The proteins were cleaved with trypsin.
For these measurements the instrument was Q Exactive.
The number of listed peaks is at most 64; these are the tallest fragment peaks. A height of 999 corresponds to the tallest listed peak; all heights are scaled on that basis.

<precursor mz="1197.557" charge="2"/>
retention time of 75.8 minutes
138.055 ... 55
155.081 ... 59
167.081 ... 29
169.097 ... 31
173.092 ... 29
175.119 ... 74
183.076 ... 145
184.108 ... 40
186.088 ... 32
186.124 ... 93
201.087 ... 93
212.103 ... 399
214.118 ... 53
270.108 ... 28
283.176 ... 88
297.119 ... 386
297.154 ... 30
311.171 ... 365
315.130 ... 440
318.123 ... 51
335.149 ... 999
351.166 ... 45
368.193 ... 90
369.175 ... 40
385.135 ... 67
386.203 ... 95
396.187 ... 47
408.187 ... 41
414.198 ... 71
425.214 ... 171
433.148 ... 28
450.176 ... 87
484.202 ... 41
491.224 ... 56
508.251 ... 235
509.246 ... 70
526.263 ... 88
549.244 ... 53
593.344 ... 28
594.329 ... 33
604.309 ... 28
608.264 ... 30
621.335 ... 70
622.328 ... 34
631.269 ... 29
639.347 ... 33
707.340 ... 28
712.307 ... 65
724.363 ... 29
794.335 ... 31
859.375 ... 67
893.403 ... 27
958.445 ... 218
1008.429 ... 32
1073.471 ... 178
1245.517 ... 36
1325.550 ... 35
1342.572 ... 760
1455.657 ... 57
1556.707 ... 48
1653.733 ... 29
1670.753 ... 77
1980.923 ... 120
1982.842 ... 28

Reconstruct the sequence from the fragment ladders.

With a charge of 2+, the precursor at m/z 1197.557 amounts to 2393.099 Da as a neutral molecule.

For the y series, read from the C-terminus and start from water plus a proton (19.018):
y1 175.119: +156.101 = R
y2 335.149: +160.030 = C(+57.02)
y3 450.176: +115.027 = D
y4 549.244: +99.068 = V
y5 712.307: +163.063 = Y
y6 859.375: +147.068 = F
y7 958.445: +99.070 = V
y8 1073.471: +115.026 = D
y10 1245.517: +172.046 = a gap (could be D + G, in either order)
y11 1342.572: +97.055 = P
y12 1455.657: +113.085 = L/I
y13 1556.707: +101.050 = T
y14 1670.753: +114.046 = N
y ion 1980.923: +310.170 = a stretch that the mass alone does not identify
Step from the final y ion to the whole peptide (MH+): 413.18 = a stretch that the mass alone does not identify

b series, N-terminal residue first, counted from a proton (1.007):
b2 201.087: +200.080 = a gap (could be A + E, in either order)
b3 315.130: +114.043 = N
b4 414.198: +99.068 = V
b ion 724.363: +310.165 = a stretch that the mass alone does not identify

Sequence with mass gaps: [200.080]NV[310.165]NTLP[172.046]DVFYVDC[Carbamidomethyl]R. Read L as L or I.

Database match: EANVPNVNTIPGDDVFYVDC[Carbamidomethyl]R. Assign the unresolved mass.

200.080 = EA (calculated 200.080)
310.165 = PNV (calculated 310.164)
172.046 = GD (calculated 172.048)
Whole peptide: calculated 2393.096 Da, measured 2393.099.

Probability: 0.99
Fragment ions: 155.081 PG internal | 173.092 a2 | 175.119 y1 | 183.076 b2-H2O | 184.108 PN-CO internal | 186.088 AN internal | 186.124 NV-CO internal | 201.087 b2 | 212.103 PN internal | 214.118 NV internal | 270.108 PGD internal | 297.119 b3-H2O | 311.171 NVP internal | 315.130 b3 | 318.123 y2-NH3 | 335.149 y2 | 385.135 PGDD internal | 386.203 a4 | 396.187 b4-H2O | 414.198 b4 | 425.214 NVPN internal | 433.148 y3-NH3 | 450.176 y3 | 484.202 PGDDV internal | 526.263 PNVNT internal | 549.244 y4 | 608.264 b6-NH3 | 631.269 PGDDVF internal | 639.347 PNVNTI internal | 707.340 b7-NH3 | 712.307 y5 | 724.363 b7 | 859.375 y6 | 958.445 y7 | 1073.471 y8 | 1245.517 y10 | 1325.550 y11-NH3 | 1342.572 y11 | 1455.657 y12 | 1556.707 y13 | 1653.733 y14-NH3 | 1670.753 y14 | 1980.923 y17